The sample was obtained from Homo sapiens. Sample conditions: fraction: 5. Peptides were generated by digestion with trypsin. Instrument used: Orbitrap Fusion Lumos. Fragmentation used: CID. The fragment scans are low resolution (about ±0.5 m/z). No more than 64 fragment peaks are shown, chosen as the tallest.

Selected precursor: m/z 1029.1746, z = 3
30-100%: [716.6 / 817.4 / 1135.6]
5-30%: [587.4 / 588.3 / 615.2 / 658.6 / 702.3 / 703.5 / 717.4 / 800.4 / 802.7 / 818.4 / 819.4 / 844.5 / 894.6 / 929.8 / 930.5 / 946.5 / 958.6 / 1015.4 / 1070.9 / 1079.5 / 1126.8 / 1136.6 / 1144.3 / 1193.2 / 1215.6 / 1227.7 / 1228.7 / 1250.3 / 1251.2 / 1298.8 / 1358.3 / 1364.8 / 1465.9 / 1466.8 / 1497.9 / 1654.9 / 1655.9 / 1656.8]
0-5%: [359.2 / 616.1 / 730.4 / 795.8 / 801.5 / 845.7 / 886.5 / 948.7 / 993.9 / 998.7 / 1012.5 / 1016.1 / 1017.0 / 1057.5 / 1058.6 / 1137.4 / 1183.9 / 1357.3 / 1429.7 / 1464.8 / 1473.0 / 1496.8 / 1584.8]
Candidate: [TMT6plex]-ELDDDERDVDASPTAGLQEAATLAPTR (confident)
Modified residues: a TMT 6/10/11-plex tag on the N-terminus
Elemental formula: C125[13C]4H210N35[15N]O51
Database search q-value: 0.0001
Taxon: Homo sapiens
Measured neutral mass: 3084.502 Da
Identified fragments:
| m/z | ion |
|---|---|
| 800.4 | y8 |
| 1057.5 | y10 |
| 1227.7 | y12 |
| 1496.8 | y15 |
| 1654.9 | y17 |
| 1070.9 | y21^2 |
| 1250.3 | y24^2 |
| 359.2 | b1 |
| 587.4 | b3 |
| 702.3 | b4 |
| 817.4 | b5 |
| 946.5 | b6 |
| 716.6 | b10^2 |
| 894.6 | b14^2 |
| 958.6 | b16^2 |
| 1015.4 | b17^2 |
| 1357.3 | b24^2 |
| 658.6 | y6 or b9^2 |
| 703.5 | b4+i |
| 801.5 | y8+i |
| 1058.6 | y10+i |
| 1228.7 | y12+i |